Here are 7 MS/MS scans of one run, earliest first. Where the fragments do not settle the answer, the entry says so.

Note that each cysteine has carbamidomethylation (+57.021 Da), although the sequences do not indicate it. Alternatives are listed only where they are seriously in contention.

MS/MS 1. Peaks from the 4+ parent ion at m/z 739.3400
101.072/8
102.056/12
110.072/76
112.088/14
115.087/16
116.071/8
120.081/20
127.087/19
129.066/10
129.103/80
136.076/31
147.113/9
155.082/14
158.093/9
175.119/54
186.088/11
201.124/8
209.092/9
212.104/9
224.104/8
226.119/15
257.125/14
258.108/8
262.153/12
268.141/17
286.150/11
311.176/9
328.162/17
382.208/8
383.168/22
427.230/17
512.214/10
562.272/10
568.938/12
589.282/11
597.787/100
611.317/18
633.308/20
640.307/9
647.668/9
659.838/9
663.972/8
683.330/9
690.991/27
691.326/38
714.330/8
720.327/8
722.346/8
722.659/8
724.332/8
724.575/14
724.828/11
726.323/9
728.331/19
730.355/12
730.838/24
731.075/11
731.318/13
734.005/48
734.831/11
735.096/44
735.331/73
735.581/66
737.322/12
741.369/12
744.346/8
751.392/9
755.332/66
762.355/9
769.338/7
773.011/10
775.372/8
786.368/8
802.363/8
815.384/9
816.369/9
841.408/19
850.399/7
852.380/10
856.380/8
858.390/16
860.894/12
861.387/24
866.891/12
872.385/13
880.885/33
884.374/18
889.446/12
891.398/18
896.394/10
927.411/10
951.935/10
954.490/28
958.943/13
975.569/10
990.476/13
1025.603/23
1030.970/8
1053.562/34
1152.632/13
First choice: (-17.03)-QRDEKDEHGRAYYEFREEAYHSR - high
Modifications: cyclisation to pyroglutamate on the N-terminus
Explained peaks:
y1	175.119
y2	262.153
y4	562.272
y5	633.308
y6	762.355
y7	891.398
y9++	597.787
y13++	860.894
y16+++	690.991
y17+++	734.005
y21+++	896.394
b2	268.141
b3	383.168
b4	512.214
b5	640.307
b6	755.332
b7	884.374
b12++	734.831
b13++	816.369
b14++	880.885
b22+++	927.411
y1-NH3	158.093
y6-H2O	744.346
y9-NH3++	589.282
y11-NH3++	735.331
y13-NH3++	852.380
y15-NH3++	958.943
b6-H2O	737.322
b12-NH3++	726.323
b14-NH3++	872.385
a7	856.380
internal-RE	286.150
imm Q	101.072
imm E	102.056
imm H	110.072
imm R-NH3	112.088
imm F	120.081
imm Y	136.076
y16+++ M+1	691.326

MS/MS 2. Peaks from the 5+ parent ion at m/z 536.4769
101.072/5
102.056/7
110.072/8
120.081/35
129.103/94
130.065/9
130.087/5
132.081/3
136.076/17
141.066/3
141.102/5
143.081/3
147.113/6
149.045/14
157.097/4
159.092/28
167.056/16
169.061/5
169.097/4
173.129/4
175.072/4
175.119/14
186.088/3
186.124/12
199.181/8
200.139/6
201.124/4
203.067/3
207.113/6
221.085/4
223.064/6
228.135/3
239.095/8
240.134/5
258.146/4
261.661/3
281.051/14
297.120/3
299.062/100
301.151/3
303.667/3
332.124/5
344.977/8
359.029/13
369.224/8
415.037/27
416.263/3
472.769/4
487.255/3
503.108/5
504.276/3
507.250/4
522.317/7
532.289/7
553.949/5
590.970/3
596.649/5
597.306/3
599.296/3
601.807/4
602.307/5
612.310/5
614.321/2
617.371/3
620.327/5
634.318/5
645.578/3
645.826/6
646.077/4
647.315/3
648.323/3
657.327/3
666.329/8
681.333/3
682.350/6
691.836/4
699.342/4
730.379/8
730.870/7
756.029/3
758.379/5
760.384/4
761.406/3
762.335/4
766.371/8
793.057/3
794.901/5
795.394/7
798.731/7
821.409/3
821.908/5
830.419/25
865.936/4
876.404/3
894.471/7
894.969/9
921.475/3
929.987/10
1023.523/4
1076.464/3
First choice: VGKDSFWAKAEKEEENRRLEEK - very high
Modifications: none
Explained peaks:
y1	147.113
y7++	472.769
y9++	601.807
y10++	666.329
y11++	730.379
y12++	794.901
y13++	830.419
y13+++	553.949
y14++	894.471
y14+++	596.649
y15++	929.987
y15+++	620.327
y16+++	682.350
y18+++	760.384
y19+++	798.731
b2	157.097
b5	487.255
b6	634.318
y1-NH3	130.087
y2-H2O	258.146
y10-H2O++	657.327
y13-H2O++	821.409
y13-NH3++	821.908
y15-NH3++	921.475
a2	129.103
internal-GKD	301.151
imm E	102.056
imm F	120.081
imm W	159.092
y9++ M+1	602.307
y14++ M+1	894.969

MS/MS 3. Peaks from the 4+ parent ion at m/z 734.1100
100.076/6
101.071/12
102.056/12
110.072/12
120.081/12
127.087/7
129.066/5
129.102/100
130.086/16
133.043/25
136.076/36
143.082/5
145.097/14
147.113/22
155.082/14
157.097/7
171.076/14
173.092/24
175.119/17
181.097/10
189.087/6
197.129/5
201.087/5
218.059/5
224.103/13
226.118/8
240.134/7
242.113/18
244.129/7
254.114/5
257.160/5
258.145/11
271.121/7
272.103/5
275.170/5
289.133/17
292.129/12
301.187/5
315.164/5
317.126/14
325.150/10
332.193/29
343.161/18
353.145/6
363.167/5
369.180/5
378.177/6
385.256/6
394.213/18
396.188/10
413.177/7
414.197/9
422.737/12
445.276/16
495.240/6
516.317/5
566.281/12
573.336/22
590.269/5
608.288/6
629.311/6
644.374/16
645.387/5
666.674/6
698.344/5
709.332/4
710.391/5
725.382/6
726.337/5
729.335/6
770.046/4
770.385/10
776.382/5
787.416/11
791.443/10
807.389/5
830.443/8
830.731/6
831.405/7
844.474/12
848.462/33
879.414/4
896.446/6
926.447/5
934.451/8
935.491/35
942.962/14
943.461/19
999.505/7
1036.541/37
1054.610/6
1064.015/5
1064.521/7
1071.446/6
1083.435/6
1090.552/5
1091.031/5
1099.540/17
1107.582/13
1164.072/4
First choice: VGCKYQAEIPDRLVEGESDNRNQQK - high
Modifications: only the fixed ones
Explained peaks:
y1	147.113
y2	275.170
y6	787.416
y6++	394.213
y8++	495.240
y16++	942.962
y17++	999.505
y17+++	666.674
y18++	1064.015
y19++	1099.540
y23+++	926.447
b2	157.097
b3	317.126
b5	608.288
b7	807.389
y1-NH3	130.086
y2-H2O	257.160
y2-NH3	258.145
y6-NH3	770.385
y16-NH3++	934.451
y19-H2O++	1090.552
y19-NH3++	1091.031
b5-H2O	590.269
a2	129.102
a3	289.133
internal-YQA	363.167
imm Q	101.071
imm E	102.056
imm C(cam)	133.043
imm Y	136.076
y16++ M+1	943.461
y18++ M+1	1064.521

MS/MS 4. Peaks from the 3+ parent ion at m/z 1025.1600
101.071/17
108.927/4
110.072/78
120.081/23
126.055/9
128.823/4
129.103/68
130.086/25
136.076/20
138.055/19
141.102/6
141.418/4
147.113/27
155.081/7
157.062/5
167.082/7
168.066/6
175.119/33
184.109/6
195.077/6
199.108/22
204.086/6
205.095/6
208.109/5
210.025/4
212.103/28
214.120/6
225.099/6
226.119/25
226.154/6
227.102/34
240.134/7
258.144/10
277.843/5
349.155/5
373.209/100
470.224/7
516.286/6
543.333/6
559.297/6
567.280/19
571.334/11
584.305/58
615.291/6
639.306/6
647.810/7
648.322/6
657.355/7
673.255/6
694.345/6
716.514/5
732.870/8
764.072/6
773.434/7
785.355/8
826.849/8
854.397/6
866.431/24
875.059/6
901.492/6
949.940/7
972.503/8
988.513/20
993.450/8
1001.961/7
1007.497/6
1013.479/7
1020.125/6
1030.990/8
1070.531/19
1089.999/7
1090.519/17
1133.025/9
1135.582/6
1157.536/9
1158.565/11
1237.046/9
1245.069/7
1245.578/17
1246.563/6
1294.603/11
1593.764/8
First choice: RPFAVTTQSFGSNAEGQHSGFGPQPNPEK at M+1 - high or RPFAVTTQSFGSNAEGQ(+0.98)HSGFGPQPNPEK - very low
Modifications: none
Explained peaks, assuming the first:
y1	147.113
y3	373.209
y5	584.305
y8	866.431
y10	1070.531
y11	1157.536
y12	1294.603
y12++	647.810
b5	571.334
b7	773.434
b8	901.492
b9	988.513
b10	1135.582
b14++	732.870
b15	1593.764
b19++	1001.961
b24++	1245.069
y1-H2O	129.103
y1-NH3	130.086
y2-H2O	258.144
y4-NH3	470.224
y5-NH3	567.280
y6-H2O	694.345
y12-NH3++	639.306
b10-H2O++	559.297
b18-NH3++	949.940
b19-NH3++	993.450
internal-GP	155.081
internal-PN-CO	184.109
internal-PE-CO	199.108
internal-FG	205.095
internal-PN	212.103
internal-HS	225.099
internal-PQ	226.119
internal-PE	227.102
imm Q	101.071
imm H	110.072
imm F	120.081
b24++ M+1	1245.578

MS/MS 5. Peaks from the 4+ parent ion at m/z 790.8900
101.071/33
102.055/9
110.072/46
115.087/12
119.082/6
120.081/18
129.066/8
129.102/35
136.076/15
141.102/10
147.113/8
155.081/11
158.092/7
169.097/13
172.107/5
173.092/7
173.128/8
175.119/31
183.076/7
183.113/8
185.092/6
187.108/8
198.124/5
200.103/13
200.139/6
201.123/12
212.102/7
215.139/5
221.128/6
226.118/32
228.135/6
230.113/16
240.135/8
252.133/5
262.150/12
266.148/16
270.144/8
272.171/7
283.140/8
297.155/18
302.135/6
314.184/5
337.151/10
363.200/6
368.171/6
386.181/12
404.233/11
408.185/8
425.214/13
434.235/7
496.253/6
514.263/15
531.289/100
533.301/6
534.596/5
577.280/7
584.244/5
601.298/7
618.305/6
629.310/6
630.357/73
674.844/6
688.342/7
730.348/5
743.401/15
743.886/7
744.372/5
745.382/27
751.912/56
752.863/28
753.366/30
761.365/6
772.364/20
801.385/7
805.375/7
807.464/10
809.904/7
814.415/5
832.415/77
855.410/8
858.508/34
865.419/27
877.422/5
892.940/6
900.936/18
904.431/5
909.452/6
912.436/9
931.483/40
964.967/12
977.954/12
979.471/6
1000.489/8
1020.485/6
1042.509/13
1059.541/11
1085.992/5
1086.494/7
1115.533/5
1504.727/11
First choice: FTHSEKFTFHLEPQAQATQVSDVPATSR at M+1 - moderate or FTHSEKFTFHLEPQAQATQ(+0.98)VSDVPATSR - very low
Explained peaks, assuming the first:
y1	175.119
y2	262.150
y3	363.200
y4	434.235
y5	531.289
y5++	266.148
y6	630.357
y7	745.382
y8	832.415
y9	931.483
y10	1059.541
y17++	892.940
b3	386.181
b6	730.348
b7	877.422
b11++	688.342
b12	1504.727
b12++	752.863
b13++	801.385
b13+++	534.596
b14++	865.419
b14+++	577.280
b15++	900.936
b16++	964.967
b17++	1000.489
b24+++	909.452
y1-NH3	158.092
y5-NH3	514.263
y10-NH3	1042.509
b3-H2O	368.171
b5-H2O	584.244
a2	221.128
internal-PA-CO	141.102
internal-AT-H2O	155.081
internal-PA	169.097
internal-QA-CO	172.107
internal-AT	173.092
internal-VS	187.108
internal-PQ-CO	198.124
internal-QA	200.103
internal-QV-CO	200.139
internal-TQ-H2O	212.102
internal-PQ	226.118
internal-QV	228.135
internal-TQ	230.113
internal-PAT-H2O	252.133
internal-PAT	270.144
internal-PQA	297.155
internal-VSD	302.135
internal-PQAQ	425.214
internal-PQAQA	496.253
imm Q	101.071
imm E	102.055
imm H	110.072
imm F	120.081
b12++ M+1	753.366

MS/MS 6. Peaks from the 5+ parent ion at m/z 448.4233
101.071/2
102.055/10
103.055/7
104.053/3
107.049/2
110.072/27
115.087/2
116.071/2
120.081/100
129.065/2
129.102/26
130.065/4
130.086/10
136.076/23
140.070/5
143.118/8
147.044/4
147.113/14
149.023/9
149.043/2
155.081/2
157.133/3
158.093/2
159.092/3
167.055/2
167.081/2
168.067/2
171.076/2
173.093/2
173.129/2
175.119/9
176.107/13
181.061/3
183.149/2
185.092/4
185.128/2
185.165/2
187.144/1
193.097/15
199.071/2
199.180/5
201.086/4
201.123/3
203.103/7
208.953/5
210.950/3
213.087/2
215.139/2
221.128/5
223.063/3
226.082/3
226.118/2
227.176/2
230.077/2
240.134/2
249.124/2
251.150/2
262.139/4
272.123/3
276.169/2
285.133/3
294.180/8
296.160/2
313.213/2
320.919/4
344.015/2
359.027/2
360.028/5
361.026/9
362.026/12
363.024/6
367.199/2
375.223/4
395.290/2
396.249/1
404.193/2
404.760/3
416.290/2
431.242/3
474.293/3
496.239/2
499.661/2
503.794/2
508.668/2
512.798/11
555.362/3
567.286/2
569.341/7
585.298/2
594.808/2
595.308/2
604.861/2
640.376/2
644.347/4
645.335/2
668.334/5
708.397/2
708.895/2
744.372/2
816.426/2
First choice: FTENDSEKVDRLMELHFK - high
Modifications: none
Explained peaks:
y1	147.113
y2	294.180
y3	431.242
y9++	594.808
y10++	644.347
y11++	708.397
y13++	816.426
b2	249.124
y1-H2O	129.102
y1-NH3	130.086
y2-H2O	276.169
a2	221.128
imm E	102.055
imm M	104.053
imm H	110.072
imm F	120.081
y9++ M+1	595.308
y11++ M+1	708.895

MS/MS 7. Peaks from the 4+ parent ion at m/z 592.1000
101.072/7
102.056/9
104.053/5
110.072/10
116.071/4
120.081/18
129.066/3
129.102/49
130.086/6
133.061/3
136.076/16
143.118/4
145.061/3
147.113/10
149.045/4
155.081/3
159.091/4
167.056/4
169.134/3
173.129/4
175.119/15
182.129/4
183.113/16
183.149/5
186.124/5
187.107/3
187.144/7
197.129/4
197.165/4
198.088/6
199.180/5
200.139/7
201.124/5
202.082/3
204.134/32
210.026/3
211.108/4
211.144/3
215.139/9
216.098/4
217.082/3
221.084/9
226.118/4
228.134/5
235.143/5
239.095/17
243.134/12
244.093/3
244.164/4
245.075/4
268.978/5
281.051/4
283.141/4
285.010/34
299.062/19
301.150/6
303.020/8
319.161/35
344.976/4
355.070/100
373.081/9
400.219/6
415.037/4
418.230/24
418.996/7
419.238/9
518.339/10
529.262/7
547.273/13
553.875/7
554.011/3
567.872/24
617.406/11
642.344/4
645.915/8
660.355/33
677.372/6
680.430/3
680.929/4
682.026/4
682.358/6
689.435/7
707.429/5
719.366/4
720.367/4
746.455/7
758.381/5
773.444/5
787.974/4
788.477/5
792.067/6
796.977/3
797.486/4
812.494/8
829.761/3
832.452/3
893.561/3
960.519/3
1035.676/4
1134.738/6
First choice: KIKDRLPLAVVGSNTIIEVN(+0.98)GK - very high
Modifications: deamidation on N20
Explained peaks:
y1	147.113
y2	204.134
y3	319.161
y4	418.230
y5	547.273
y6	660.355
y7	773.444
b9	1035.676
b9++	518.339
b10	1134.738
b10++	567.872
b11++	617.406
b12++	645.915
b13++	689.435
b14++	746.455
b15++	796.977
y1-H2O	129.102
y1-NH3	130.086
y2-H2O	186.124
y2-NH3	187.107
y3-H2O	301.150
y4-H2O	400.219
y5-H2O	529.262
y6-H2O	642.344
b13-H2O++	680.430
b15-H2O++	787.974
imm E	102.056
b13-H2O++ M+1	680.929
b15-H2O++ M+1	788.477
b15++ M+1	797.486

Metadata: Sample species: Homo sapiens. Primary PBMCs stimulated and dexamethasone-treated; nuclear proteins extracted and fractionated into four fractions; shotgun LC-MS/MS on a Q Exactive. Sample conditions: material: peripheral blood mononuclear cells; treatment: inflammatory stimulation plus dexamethasone; extract: nuclear proteins; method: Q Exactive LC-MS/MS. Enzyme used for proteolysis: trypsin. The method of fragmentation was HCD.